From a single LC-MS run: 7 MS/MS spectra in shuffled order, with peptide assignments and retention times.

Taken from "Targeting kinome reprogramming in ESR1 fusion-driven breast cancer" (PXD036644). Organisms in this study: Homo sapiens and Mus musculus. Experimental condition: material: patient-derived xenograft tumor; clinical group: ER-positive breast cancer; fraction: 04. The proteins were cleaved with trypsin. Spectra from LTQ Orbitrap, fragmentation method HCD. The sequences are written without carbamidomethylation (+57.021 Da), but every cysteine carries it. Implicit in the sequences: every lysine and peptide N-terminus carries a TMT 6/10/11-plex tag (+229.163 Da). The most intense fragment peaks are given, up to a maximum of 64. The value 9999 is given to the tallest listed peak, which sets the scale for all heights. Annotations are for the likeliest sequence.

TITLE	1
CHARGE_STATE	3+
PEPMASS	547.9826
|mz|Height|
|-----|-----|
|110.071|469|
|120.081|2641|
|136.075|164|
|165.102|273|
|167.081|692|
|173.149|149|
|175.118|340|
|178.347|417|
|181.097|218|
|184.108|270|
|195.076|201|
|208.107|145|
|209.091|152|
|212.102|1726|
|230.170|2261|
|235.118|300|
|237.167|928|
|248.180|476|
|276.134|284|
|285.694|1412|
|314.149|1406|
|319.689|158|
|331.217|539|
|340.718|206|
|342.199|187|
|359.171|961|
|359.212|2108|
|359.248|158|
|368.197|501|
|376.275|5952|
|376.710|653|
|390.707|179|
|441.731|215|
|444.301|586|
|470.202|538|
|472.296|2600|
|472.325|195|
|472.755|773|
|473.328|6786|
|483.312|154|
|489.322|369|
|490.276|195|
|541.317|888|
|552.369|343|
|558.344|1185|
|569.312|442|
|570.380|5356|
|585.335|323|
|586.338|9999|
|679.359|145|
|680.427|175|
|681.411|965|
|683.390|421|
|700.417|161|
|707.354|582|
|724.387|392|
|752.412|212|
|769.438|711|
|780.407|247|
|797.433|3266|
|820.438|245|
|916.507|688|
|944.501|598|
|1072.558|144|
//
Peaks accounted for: immonium F at 120.081; int NP-CO at 184.108; int NP at 212.102; intact tag at 230.170; y2²⁺ at 237.167; int FQ at 276.134; y3²⁺ at 285.694; a1 at 331.217; int PNF at 359.171; b1 at 359.212; y1-NH3 at 359.248; y1 at 376.275; a2 at 444.301; b2 at 472.296; y2 at 473.328; y3-H2O at 552.369; a3 at 558.344; b3-NH3 at 569.312; y3 at 570.380; b3 at 586.338; y4-H2O at 680.427; y4-NH3 at 681.411; b4 at 683.390; a5 at 769.438; b5-NH3 at 780.407; b5 at 797.433; a6 at 916.507; b6 at 944.501; b7 at 1072.558
Plausible peptides:
* ELNPNFQPPK | very high
tR = 59.5 min

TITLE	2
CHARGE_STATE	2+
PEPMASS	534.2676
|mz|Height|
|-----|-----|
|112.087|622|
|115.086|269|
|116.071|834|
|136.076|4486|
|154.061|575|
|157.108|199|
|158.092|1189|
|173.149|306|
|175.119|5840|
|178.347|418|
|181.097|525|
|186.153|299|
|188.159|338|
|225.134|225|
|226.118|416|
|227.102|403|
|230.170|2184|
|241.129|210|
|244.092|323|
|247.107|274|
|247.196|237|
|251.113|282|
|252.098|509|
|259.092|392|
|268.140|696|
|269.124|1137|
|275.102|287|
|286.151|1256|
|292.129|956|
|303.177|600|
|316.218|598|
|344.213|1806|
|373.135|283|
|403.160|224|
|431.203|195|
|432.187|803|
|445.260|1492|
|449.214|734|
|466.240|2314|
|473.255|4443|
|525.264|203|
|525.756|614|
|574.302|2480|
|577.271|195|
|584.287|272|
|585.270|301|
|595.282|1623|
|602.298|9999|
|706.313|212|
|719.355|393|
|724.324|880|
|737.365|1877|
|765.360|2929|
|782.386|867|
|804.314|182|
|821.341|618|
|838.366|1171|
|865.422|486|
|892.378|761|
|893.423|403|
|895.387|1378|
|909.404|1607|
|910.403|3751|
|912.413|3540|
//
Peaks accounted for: immonium R-NH3 at 112.087; immonium Y at 136.076; y1-H2O at 157.108; y1-NH3 at 158.092; y1 at 175.119; intact tag at 230.170; int EE at 259.092; y3-NH3 at 286.151; int YGA at 292.129; y3 at 303.177; a1 at 316.218; b1 at 344.213; a2 at 445.260; y4-NH3 at 449.214; y4 at 466.240; b2 at 473.255; p-H2O²⁺ at 525.264; p-NH3²⁺ at 525.756; a3 at 574.302; y5-H2O at 577.271; b3-H2O at 584.287; b3-NH3 at 585.270; y5 at 595.282; b3 at 602.298; y6-H2O at 706.313; y6 at 724.324; a4 at 737.365; b4 at 765.360; a6 at 865.422; b6 at 893.423
Plausible peptides:
* NEEYGAR | very high
tR = 22.2 min

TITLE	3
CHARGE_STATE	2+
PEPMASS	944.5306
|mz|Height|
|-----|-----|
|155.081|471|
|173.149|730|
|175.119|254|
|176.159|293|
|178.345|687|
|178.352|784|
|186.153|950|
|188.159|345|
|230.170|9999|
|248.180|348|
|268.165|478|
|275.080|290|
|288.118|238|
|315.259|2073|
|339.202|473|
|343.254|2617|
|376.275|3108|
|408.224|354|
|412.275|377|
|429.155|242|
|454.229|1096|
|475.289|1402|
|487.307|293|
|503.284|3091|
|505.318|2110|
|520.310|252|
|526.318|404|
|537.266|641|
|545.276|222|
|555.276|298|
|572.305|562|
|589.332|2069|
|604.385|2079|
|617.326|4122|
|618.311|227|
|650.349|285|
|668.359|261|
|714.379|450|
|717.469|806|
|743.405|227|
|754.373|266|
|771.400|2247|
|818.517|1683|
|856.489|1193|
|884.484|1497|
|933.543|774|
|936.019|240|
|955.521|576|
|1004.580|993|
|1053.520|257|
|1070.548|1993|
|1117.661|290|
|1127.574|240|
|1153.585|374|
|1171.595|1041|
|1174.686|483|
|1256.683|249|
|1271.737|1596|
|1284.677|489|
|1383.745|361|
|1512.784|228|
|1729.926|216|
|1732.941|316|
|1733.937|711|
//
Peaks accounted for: int PG at 155.081; intact tag at 230.170; int PGL at 268.165; int CN at 275.080; int ADT at 288.118; a1 at 315.259; int PGLA at 339.202; b1 at 343.254; y1 at 376.275; int CNPG at 429.155; int PGLAD at 454.229; a2 at 475.289; y2-H2O at 487.307; b2 at 503.284; y2 at 505.318; int PGLADT at 555.276; a3 at 589.332; y3 at 604.385; b3 at 617.326; b4 at 714.379; y4 at 717.469; a5 at 743.405; b5-NH3 at 754.373; b5 at 771.400; y5 at 818.517; a6 at 856.489; b6 at 884.484; y6 at 933.543; p-NH3²⁺ at 936.019; b7 at 955.521; y7 at 1004.580; b8-NH3 at 1053.520; b8 at 1070.548; y8 at 1117.661; b9-H2O at 1153.585; b9 at 1171.595; y9 at 1174.686; a10 at 1256.683; y10 at 1271.737; b10 at 1284.677; b11 at 1383.745; b12 at 1512.784
Plausible peptides:
* LCNPGLADTIVEK | very high
tR = 72.5 min

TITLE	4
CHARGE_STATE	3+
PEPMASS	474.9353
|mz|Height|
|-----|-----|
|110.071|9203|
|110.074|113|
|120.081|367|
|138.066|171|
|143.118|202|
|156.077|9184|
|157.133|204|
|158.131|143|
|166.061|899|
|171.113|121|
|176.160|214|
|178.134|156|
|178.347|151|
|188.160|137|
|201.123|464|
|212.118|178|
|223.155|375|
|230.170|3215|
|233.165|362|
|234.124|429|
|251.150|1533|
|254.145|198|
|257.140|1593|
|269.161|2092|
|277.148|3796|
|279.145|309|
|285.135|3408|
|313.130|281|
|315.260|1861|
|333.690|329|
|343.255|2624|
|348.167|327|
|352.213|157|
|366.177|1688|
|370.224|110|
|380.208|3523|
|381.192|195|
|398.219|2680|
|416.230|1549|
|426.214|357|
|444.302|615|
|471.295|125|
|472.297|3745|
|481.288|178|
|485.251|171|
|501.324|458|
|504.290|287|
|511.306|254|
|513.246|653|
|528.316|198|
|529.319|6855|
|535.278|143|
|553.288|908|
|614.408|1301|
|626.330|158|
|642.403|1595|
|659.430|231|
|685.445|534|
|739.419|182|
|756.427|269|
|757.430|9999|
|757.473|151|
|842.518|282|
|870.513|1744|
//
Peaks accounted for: immonium H at 110.071; immonium F at 120.081; y1-H2O at 138.066; int GL-CO at 143.118; y1 at 156.077; int GL at 171.113; intact tag at 230.170; y2-H2O at 251.150; int HF-CO at 257.140; y2 at 269.161; y4²⁺ at 277.148; int HF at 285.135; a1 at 315.260; y5²⁺ at 333.690; b1 at 343.255; int DIH at 366.177; y3-H2O at 398.219; y3 at 416.230; a2 at 444.302; b2 at 472.297; a3 at 501.324; b7²⁺ at 504.290; b3-H2O at 511.306; int DIHF at 513.246; b3 at 529.319; y4-H2O at 535.278; y4 at 553.288; a4 at 614.408; b4 at 642.403; b5-H2O at 739.419; b5 at 757.430; a6 at 842.518; b6 at 870.513
Plausible peptides:
* IEGLDIHFIH | very high
tR = 76.2 min

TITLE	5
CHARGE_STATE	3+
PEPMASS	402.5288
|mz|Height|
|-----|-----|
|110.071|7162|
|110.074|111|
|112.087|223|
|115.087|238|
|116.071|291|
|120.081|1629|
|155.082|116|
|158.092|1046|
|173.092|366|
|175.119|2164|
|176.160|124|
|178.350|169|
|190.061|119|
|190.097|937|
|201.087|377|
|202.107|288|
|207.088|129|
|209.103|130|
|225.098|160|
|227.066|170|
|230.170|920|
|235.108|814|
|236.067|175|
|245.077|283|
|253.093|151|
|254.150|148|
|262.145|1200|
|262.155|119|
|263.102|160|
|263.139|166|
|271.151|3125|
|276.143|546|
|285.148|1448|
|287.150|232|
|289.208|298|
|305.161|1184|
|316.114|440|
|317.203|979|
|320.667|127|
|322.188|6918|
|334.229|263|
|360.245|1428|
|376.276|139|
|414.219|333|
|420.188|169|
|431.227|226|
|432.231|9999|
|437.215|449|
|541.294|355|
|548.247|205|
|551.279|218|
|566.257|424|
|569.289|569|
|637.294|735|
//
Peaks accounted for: immonium H at 110.071; immonium R-NH3 at 112.087; immonium F at 120.081; y1-NH3 at 158.092; int AE-CO at 173.092; y1 at 175.119; int AE at 201.087; int HA at 209.103; int DH-CO at 225.098; int ED-H2O at 227.066; intact tag at 230.170; int DF-CO at 235.108; int ED at 245.077; int DH at 253.093; int DF at 263.102; b3-H2O²⁺ at 276.143; b3²⁺ at 285.148; a1 at 289.208; y2-NH3 at 305.161; int AED at 316.114; b1 at 317.203; b4²⁺ at 320.667; y2 at 322.188; b2-H2O at 414.219; y3-NH3 at 420.188; b2 at 432.231; y3 at 437.215; a3 at 541.294; y4-H2O at 548.247; b3-H2O at 551.279; y4 at 566.257; b3 at 569.289; y5 at 637.294
Plausible peptides:
* SDHAEDFR | very high
tR = 25.3 min

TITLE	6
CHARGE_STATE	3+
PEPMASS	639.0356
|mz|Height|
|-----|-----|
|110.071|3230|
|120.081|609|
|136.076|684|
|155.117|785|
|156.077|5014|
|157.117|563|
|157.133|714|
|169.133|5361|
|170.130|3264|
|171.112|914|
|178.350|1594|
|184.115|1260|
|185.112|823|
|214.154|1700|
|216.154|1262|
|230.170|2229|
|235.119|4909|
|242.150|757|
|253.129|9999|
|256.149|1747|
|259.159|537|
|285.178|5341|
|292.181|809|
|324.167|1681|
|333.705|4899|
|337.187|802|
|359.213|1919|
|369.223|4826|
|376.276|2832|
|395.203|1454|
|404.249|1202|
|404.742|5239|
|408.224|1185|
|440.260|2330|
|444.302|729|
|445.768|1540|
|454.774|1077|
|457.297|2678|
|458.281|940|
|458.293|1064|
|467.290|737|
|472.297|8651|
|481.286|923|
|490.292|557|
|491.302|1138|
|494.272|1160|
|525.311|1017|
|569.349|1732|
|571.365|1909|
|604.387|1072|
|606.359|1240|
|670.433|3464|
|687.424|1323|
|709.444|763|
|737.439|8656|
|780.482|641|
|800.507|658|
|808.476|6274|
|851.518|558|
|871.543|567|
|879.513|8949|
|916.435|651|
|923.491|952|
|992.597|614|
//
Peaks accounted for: immonium H at 110.071; y1 at 156.077; int IG at 171.112; intact tag at 230.170; y2-H2O at 235.119; int AIG at 242.150; y2 at 253.129; y3 at 324.167; int PPAA at 337.187; b1 at 359.213; y4 at 395.203; int PPAAA at 408.224; a2 at 444.302; b2 at 472.297; y5 at 494.272; b3 at 569.349; a5 at 709.444; b5 at 737.439; a6 at 780.482; b6 at 808.476; a7 at 851.518; b7 at 879.513; y10 at 923.491; b8 at 992.597
Plausible peptides:
* ELPPAAAIGATSLVAAPH | high
tR = 84.8 min

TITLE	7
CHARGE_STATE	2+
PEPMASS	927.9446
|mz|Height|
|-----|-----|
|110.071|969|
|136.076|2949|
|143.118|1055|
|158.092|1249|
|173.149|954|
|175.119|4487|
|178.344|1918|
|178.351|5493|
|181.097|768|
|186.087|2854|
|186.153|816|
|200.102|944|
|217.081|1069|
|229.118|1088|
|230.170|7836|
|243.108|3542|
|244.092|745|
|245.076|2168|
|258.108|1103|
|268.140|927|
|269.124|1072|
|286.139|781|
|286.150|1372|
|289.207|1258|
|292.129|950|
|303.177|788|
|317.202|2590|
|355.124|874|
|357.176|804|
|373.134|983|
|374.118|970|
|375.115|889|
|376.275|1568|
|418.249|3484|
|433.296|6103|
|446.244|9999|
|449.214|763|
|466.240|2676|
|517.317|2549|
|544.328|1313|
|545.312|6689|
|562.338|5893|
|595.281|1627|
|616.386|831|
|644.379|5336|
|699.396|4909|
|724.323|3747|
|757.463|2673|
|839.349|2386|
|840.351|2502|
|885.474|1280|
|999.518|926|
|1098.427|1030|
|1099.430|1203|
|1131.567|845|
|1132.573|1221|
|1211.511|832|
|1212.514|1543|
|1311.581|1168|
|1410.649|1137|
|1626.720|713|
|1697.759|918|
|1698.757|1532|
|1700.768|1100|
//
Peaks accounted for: immonium Y at 136.076; y1-NH3 at 158.092; y1 at 175.119; int DE-CO at 217.081; int EV at 229.118; intact tag at 230.170; int DE at 245.076; y2-NH3 at 286.150; a1 at 289.207; int YQ at 292.129; y2 at 303.177; b1 at 317.202; int DEE at 374.118; int SGDD at 375.115; a2 at 418.249; b2 at 446.244; y3-NH3 at 449.214; y3 at 466.240; a3 at 517.317; b3 at 545.312; y4 at 595.281; a4 at 616.386; b4 at 644.379; y5 at 724.323; b5 at 757.463; y6 at 839.349; y6+i at 840.351; y9 at 1098.427; y9+i at 1099.430; b9 at 1131.567; y10 at 1211.511
Plausible peptides:
* SEVVLSGDDEEYQR | very high
tR = 44.5 min